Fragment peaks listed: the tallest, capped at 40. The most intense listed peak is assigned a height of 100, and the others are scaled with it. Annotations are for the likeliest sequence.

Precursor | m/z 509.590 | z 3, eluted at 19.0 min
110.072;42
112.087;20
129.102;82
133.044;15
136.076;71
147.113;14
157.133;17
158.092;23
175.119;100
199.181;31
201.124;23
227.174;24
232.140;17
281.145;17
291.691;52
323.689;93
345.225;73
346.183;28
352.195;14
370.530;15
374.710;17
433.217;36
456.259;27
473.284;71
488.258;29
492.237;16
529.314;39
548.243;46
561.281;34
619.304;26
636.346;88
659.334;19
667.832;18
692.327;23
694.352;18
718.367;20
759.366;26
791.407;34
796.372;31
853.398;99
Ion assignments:
y1+ 175.12
y7+ 853.40
y5+ 636.35
y3+ 345.23
imm. Y 136.08
y4+ 473.28
b4+ 561.28
y6+ 796.37
prec-CH4SO+++ 488.26
y4-NH3+ 456.26
y1-NH3+ 158.09
imm. R-NH3 112.09
b4++ 281.15
imm. C(cam) 133.04
Best hit: RKM(+15.99)EIGC(+57.02)YQGLR (99%)
Monoisotopic mass: 1525.7494 Da
Share of listed intensity explained: 47%
Bond coverage: 7 of 11
Protein match: Small ribosomal subunit protein uS13 (rpsM, Q0RRP6)
Taxon: Frankia alni
Observed mass: 1525.748 Da

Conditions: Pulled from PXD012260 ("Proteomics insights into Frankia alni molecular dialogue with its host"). The sample was prepared from Frankia alni ACN14a. Conditions of this sample: strain: ACN14a. Proteolysis was carried out with trypsin. Instrument of acquisition: Q Exactive.